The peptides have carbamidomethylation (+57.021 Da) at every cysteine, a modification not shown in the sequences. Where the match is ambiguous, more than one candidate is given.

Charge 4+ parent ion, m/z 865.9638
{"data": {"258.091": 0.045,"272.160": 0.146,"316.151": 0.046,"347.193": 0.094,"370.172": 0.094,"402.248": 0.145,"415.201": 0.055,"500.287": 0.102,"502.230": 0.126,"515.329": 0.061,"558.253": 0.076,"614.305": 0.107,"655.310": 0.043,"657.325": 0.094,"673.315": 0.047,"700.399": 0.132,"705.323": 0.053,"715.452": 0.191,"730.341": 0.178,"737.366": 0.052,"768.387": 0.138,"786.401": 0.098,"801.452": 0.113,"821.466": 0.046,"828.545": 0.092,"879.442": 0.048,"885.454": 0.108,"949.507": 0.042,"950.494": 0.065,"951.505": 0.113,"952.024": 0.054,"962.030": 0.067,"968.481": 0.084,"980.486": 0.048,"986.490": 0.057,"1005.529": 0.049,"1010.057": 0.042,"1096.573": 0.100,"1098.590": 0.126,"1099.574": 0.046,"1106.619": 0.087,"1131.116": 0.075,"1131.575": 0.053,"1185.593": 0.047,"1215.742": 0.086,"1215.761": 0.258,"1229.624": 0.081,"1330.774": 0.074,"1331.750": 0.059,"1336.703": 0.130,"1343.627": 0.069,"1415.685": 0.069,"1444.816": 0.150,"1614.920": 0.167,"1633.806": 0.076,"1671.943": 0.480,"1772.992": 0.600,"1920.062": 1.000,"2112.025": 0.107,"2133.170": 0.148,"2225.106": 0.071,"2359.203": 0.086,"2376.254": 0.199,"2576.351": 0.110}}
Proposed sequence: SIAAGGTDIVTVDGANVFTGGLNN[Deamidated]YLLRPIIAEK (0.85); alternatively none of these (0.15)
Calculated monoisotopic mass: 3459.8249 Da
Precursor mass error: +0.3 ppm
Bonds covered: 15 of 33
Protein match: Serotransferrin (tfa, B8JL43)
Protein positions: 62-95
Explained peaks: [(347.193, "y3"), (1215.742, "y10"), (1330.774, "y11"), (1444.816, "y12"), (1614.920, "y14"), (1671.943, "y15"), (1772.992, "y16"), (1920.062, "y17"), (2133.170, "y19"), (1131.116, "y21^2"), (2376.254, "y22"), (2576.351, "y24"), (272.160, "b3"), (673.315, "b8"), (786.401, "b9"), (952.024, "y17-NH3^2"), (655.310, "b8-H2O"), (768.387, "b9-H2O"), (316.151, "internal TVD")]

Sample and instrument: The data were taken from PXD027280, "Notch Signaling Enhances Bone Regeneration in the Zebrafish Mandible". Organism(s): Danio rerio. Homogenized mandible tissue protein (200 µg) digested by FASP with LysC and trypsin, C18 desalted; nanoUPLC 180 min reversed-phase gradient on Q Exactive HF, positive ESI, Top15 data-dependent HCD. Sample details: material: regenerating mandible tissue. Proteolysis was carried out with trypsin. The spectra were recorded on Q Exactive HF. These are deconvoluted peaks, so an ion of higher charge, the precursor included, can appear at its 1+ m/z.